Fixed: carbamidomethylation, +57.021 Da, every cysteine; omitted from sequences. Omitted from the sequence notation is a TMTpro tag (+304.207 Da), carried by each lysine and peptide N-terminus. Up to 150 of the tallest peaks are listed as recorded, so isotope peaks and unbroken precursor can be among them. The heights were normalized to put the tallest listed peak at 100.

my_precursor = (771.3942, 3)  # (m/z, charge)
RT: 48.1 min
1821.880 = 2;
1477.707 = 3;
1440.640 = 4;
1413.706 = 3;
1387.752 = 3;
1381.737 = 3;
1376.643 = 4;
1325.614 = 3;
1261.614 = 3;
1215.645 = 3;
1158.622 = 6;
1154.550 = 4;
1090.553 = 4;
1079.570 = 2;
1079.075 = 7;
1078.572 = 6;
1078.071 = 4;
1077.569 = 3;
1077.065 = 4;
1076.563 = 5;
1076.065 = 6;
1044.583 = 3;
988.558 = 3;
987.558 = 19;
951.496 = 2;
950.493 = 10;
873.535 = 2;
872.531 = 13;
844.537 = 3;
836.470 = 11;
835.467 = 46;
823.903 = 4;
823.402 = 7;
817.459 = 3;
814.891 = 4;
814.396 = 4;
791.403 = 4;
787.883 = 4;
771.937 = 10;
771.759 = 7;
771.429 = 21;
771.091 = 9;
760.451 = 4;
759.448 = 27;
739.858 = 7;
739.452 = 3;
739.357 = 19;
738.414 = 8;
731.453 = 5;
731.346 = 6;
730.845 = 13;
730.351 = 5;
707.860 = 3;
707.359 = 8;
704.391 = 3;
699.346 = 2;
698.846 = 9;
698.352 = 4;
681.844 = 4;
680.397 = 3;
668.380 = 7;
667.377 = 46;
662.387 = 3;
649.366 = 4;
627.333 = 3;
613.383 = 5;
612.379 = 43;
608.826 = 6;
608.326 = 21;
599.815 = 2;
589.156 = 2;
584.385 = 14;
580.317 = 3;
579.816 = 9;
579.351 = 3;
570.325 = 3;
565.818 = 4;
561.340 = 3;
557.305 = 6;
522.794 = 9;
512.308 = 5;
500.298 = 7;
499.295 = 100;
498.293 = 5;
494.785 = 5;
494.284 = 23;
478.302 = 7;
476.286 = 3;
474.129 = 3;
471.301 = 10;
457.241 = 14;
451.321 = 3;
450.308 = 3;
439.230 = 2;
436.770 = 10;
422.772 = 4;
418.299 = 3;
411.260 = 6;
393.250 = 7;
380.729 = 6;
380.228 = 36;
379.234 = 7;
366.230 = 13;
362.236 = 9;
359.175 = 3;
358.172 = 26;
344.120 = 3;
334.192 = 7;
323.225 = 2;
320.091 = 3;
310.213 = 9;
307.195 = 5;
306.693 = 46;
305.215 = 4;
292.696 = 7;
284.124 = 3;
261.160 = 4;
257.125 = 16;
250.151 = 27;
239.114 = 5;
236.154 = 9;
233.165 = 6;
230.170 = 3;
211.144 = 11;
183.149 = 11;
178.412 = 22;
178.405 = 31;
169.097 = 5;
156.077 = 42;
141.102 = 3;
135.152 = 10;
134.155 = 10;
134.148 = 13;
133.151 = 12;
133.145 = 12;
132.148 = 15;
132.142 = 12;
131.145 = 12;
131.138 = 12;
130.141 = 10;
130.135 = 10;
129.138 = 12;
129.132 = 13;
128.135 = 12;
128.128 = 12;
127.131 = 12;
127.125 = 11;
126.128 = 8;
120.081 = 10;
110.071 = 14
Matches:
1) GHIFLDGNGM(ox)DPAPLVTTH - 0.99
Formula: C96[13C]7H159N25[15N]2O31S | Matched intensity: 81% | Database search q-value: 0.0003 | Protein's organism: Homo sapiens | Order not fixed by the main ion series: none
Ion assignments:
499.295 b2
306.693 b3++
667.377 y6
835.467 y8
612.379 b3
156.077 y1
380.228 b4++
250.151 b2++
759.448 b4
358.172 y3
494.284 b6++
608.326 b9++
987.558 b6
739.357 b11++
257.125 y2
132.148 reporter
110.071 imm. H
584.385 a3
457.241 y4
730.845 b11-NH3++
129.132 reporter
134.148 reporter
872.531 b5
128.128 reporter
133.145 reporter
129.138 reporter
133.151 reporter
128.135 reporter
127.131 reporter
131.145 reporter
131.138 reporter
132.142 reporter
211.144 int(PL)
127.125 reporter
183.149 int(PL-CO)
836.470 y8 isotope
130.141 reporter
130.135 reporter
471.301 a2
950.493 y9
135.152 reporter
134.155 reporter
120.081 imm. F
436.770 b5++
310.213 int(PLV)
579.816 b8++
522.794 b7++
362.236 b1
126.128 reporter
738.414 y7
379.234 int(PAPL)
500.298 b2 isotope
668.380 y6 isotope
739.858 b11++ isotope
478.302 int(PAPLV)
334.192 y6++
823.402 b13++
233.165 int(IF-CO)
608.826 b9++ isotope
731.346 b11-NH3++ isotope
1158.622 b8
411.260 int(PLVT)
380.729 b4++ isotope
730.351 b11-H2O++
731.453 a4
307.195 b3++ isotope
169.097 int(PA)
613.383 b3 isotope
512.308 int(PLVTT)
239.114 y2-H2O
494.785 b6++ isotope
1154.550 y11
814.891 b13-H2O++ isotope
305.215 whole tag
760.451 b4 isotope
681.844 b10++
814.396 b13-H2O++
787.883 b12++
1440.640 y14
823.903 b13++ isotope
649.366 y6-H2O
1090.553 y11-CH4SO
261.160 int(IF)
1376.643 y14-CH4SO
817.459 y8-H2O
570.325 y5
579.351 int(PAPLVT)
1261.614 y13-CH4SO
1215.645 b9
1325.614 y13
1477.707 b11
844.537 a5
284.124 int(DPA)
1413.706 b11-CH4SO
320.091 int(GM(ox)D)
988.558 b6 isotope
1044.583 b7
359.175 y3 isotope
141.102 int(PA-CO)
344.120 int(DGNG)
580.317 b8++ isotope
951.496 y9 isotope
599.815 b9-NH3++
439.230 y4-H2O
873.535 b5 isotope

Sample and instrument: The sample material stems from Homo sapiens. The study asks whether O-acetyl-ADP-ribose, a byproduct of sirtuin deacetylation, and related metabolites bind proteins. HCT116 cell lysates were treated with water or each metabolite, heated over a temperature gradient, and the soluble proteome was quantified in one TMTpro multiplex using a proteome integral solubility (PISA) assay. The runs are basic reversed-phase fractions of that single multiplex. Conditions of this sample: strain: HCT116; material: cell lysate; extract: soluble fraction after 48-58 °C heat gradient; multiplexed treatments: water control, O-acetyl-ADP-ribose, ADP-ribose, nicotinamide, NAD, AMP (1 mM each). Proteins were cut into peptides with trypsin. MS instrument: Orbitrap Fusion Lumos | fragmentation: HCD.